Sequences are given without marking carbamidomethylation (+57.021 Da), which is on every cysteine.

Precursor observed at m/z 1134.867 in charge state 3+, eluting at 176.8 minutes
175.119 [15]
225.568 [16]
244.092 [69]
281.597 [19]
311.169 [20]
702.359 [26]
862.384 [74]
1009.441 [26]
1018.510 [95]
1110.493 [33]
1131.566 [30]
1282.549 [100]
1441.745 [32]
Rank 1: DQLPAWHGLPGGVIGLGDSSYGDTFCGGGEQVR
Confidence: 90%
Calculated monoisotopic mass: 3401.5735 Da
Intensity explained: 88%
Cleavages seen: 9 of 32
Source protein: Uncharacterized protein PA3435 (PA3435, Q9HYH1)
Taxon: Pseudomonas aeruginosa
Observed mass: 3401.579 Da
Assigned peaks:
175.119 → y1 +R
702.359 → y7
862.384 → y8 +C
1009.441 → y9 +F
1110.493 → y10 +T
1282.549 → y12 +GD
244.092 → b2 +DQ
1018.510 → b9
1441.745 → b14
311.169 → PGGV internal

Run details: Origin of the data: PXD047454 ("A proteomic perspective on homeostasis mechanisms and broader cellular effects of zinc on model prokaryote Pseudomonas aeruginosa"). Source species: Pseudomonas aeruginosa PAO1. Experimental condition: material: cells; medium: M9 minimal medium; time: 16 h (mid-log phase). Cleaved with trypsin. Measured on Q Exactive.